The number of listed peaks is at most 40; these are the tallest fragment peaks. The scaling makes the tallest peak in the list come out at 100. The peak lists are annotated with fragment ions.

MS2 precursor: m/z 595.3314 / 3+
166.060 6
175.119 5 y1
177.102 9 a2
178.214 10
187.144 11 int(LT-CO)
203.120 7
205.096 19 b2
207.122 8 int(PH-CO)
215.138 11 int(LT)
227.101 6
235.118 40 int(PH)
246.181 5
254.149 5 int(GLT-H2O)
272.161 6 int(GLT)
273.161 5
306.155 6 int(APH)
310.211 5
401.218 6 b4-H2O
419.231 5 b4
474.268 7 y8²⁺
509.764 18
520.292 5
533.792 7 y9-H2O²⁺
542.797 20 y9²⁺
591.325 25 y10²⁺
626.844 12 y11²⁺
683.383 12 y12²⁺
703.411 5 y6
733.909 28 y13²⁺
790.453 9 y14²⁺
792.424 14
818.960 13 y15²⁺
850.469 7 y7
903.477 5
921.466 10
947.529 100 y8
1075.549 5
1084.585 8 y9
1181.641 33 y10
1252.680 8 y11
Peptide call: FGLTLAPHPFNITISR
How sure: near certain, 99%
PTMs: none | Molecular formula: C84H130N22O21 | Theoretical neutral mass: 1782.9781 Da | Error: -3.2 ppm | Explained intensity: 81% | Cleavages seen: 11 of 15 | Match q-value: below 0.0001 | Taxon: Homo sapiens | Measured neutral mass: 1782.972 Da | Stretches of unproven order: N11-S15

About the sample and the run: Species sampled: Homo sapiens. The enzyme used for digestion was trypsin. These spectra were measured on Orbitrap Fusion Lumos.